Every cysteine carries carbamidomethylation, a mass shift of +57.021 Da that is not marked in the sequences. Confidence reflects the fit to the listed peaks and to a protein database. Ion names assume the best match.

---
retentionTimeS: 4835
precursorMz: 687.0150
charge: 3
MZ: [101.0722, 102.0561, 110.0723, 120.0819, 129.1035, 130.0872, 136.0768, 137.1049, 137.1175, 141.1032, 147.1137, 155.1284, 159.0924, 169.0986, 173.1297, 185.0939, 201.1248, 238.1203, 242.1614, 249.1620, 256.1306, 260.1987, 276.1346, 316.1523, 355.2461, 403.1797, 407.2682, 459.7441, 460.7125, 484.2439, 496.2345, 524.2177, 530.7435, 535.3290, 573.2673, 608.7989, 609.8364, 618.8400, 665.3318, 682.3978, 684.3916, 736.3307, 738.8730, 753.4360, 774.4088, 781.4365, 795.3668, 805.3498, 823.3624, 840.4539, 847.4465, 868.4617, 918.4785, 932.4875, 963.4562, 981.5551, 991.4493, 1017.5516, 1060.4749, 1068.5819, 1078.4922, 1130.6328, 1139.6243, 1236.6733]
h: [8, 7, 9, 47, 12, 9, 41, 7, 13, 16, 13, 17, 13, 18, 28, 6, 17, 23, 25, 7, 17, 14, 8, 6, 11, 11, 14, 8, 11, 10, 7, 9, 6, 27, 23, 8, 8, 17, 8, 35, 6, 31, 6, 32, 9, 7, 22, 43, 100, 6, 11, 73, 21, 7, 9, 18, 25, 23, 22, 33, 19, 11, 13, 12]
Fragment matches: 147.1137 is y1; 260.1987 is y2; 407.2682 is y3; 535.3290 is y5; 682.3978 is y6; 753.4360 is y7; 868.4617 is y8; 981.5551 is y9; 1068.5819 is y10; 1139.6243 is y11; 1236.6733 is y12; 618.8400 is y12++; 573.2673 is b5; 736.3307 is b6; 823.3624 is b7; 460.7125 is b8++; 991.4493 is b9; 496.2345 is b9++; 1078.4922 is b10; 129.1035 is y1-H2O; 130.0872 is y1-NH3; 609.8364 is y12-H2O++; 805.3498 is b7-H2O; 403.1797 is b7-H2O++; 1060.4749 is b10-H2O; 530.7435 is b10-H2O++; 102.0561 is a1; 795.3668 is a7; 963.4562 is a9; 141.1032 is int PA-CO; 169.0986 is int PA; 173.1297 is int SL-CO; 185.0939 is int SP; 201.1248 is int SL; 238.1203 is int SPA-H2O; 256.1306 is int SPA; 276.1346 is int AFG; 316.1523 is int SLD; 484.2439 is int PASLD; 120.0819 is immonium F; 136.0768 is immonium Y
Proposed peptides:
1. ERASEYSPASLDAFGAFLK | almost certain
PTMs: none
Calculated monoisotopic mass: 2058.0058 Da
Precursor mass error: +8.4 ppm
Neutral mass: 2058.023 Da
Stretches of unproven order: E1-E5, G15-A16

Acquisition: Organism(s): Homo sapiens. Sample conditions: extract: whole proteome; method: triplex SILAC (light/medium/heavy), basic reversed-phase fractionation, Q Exactive; silac mix: light DMSO, medium lenalidomide 1 uM, heavy lenalidomide 10 uM; fraction: 18. The digestion used trypsin. MS2 fragmentation method: HCD.